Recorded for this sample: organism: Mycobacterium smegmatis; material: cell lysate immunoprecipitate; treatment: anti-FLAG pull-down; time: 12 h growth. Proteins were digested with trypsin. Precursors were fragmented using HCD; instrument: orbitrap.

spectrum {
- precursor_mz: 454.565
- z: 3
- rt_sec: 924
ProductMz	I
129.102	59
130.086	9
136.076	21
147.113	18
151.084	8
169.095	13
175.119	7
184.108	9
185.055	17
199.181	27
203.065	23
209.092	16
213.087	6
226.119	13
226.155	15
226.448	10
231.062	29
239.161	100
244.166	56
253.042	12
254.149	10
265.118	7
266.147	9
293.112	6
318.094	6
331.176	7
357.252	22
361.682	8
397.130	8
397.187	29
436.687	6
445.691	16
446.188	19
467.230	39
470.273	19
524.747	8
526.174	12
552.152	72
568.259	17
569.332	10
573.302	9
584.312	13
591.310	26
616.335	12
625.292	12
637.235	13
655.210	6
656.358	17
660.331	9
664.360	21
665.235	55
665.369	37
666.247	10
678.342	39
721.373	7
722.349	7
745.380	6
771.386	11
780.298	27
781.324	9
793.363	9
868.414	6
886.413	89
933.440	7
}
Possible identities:
- LLSDPDHNPTPR: 0.90
Mods: none
Elemental formula: C58H92N18O20
Calculated monoisotopic mass: 1360.6735 Da
Bond coverage: 7 of 11
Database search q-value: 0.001
Assigned peaks: y1 175.119, a2 199.181, y8++ 467.230, y4 470.273, y9++ 524.747, y10++ 568.259, y5 584.312, y6 721.373